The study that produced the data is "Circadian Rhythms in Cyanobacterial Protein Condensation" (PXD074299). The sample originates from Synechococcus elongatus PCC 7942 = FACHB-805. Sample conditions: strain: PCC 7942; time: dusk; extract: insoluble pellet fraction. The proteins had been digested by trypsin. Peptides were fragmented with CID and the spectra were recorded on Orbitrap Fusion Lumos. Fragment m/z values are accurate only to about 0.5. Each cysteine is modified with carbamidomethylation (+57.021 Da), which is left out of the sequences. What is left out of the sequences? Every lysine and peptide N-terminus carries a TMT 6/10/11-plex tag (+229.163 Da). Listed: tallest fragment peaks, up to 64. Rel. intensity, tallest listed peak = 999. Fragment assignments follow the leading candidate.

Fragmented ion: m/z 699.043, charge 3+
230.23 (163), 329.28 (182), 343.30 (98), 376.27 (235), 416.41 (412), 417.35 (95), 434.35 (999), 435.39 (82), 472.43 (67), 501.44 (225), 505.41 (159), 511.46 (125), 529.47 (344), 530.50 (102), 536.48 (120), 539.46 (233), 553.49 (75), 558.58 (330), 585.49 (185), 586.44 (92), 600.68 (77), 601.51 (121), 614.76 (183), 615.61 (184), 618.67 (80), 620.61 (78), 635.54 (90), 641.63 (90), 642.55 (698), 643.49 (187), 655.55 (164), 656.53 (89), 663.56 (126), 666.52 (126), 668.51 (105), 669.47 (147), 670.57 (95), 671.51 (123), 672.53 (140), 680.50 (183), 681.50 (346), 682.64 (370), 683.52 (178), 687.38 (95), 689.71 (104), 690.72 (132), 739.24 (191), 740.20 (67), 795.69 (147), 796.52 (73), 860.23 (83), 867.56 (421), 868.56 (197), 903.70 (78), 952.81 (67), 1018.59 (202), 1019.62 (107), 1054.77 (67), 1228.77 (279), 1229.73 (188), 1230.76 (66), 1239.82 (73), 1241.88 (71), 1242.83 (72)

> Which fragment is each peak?
y1 +K at 376.27 | y2 +C at 536.48 | y5 +PSF at 867.56 | y5^2 at 434.35 | y7^2 +PI at 539.46 | b6 at 903.70 | b7 +D at 1018.59 | b8^2 +P at 558.58 | b9 +I at 1228.77 | b10^2 +P at 663.56 | y5 M+1 at 868.56 | b7 M+1 at 1019.62 | b9 M+1 at 1229.73

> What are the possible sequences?
MVCVLADPIPSFCK
Estimated probability: 0.99

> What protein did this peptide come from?
FAD-binding PCMH-type domain-containing protein (Synpcc7942_0567, Q31QS0), residues 247 to 260; it is shared, with other genes numbering 1.

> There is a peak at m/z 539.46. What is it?
The m/z 539.46 peak is y7^2, meaning the last 7 residues (PIPSFCK), charge 2+.

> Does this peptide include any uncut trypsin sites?
None present.

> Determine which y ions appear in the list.
y1, y2, y5 and y7.